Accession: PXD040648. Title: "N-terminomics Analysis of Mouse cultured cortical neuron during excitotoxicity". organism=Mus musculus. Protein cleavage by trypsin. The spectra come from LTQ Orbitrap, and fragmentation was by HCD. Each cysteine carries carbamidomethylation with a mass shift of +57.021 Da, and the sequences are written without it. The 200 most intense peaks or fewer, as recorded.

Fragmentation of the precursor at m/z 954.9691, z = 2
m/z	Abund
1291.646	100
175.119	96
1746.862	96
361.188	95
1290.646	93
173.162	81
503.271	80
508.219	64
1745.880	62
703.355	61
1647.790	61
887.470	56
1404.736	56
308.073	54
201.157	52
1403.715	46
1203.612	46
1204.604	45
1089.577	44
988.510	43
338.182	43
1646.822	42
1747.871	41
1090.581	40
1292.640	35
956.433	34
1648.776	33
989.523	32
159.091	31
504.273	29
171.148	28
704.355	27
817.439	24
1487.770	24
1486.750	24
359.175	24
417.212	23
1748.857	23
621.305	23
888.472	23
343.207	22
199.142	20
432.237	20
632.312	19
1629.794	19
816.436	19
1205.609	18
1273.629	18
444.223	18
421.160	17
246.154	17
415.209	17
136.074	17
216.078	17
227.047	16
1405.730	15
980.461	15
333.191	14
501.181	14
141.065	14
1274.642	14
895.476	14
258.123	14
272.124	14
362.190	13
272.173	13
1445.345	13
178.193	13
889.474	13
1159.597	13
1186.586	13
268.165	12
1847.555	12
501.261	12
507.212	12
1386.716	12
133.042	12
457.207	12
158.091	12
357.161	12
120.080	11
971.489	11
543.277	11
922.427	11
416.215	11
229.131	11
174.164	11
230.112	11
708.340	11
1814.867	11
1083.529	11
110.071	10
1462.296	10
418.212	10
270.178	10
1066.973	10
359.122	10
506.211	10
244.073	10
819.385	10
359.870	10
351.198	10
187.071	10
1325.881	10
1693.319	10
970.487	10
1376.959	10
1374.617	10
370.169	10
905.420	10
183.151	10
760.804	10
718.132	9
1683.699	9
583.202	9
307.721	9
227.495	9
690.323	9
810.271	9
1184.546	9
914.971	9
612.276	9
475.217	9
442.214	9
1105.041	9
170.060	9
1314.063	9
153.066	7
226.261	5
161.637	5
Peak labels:
ion	m/z
y1	175.119
y2	246.154
y3	432.237
y4	503.271
y5	632.312
y6	703.355
y7	816.436
y8	887.470
y9	988.510
y10	1089.577
y11	1203.612
y12	1290.646
y13	1403.715
y16^2	905.420
b2	199.142
b3	359.175
b4	506.211
y1-NH3	158.091
y2-NH3	229.131
y3-NH3	415.209
y9-NH3	971.489
y11-NH3	1186.586
y12-NH3	1273.629
y13-NH3	1386.716
b4-CH4SO	442.214
a2	171.148
int(AEA)	272.124
int(LSNT)	416.215
int(CM(ox)L)	421.160
imm. C(cam)	133.042
imm. W	159.091
y4 iso1	504.273
y6 iso1	704.355
y8 iso1	888.472
y8 iso2	889.474
y10 iso1	1090.581
y12-NH3 iso1	1274.642
y12 iso1	1291.646
y12 iso2	1292.640
Rank 1: (me2)-AVCM(ox)LSNTTAIAEAWAR
Estimated probability: 90%
Formula: C81H133N23O26S2
Cleavages seen: 16 of 16
Order taken from the database: none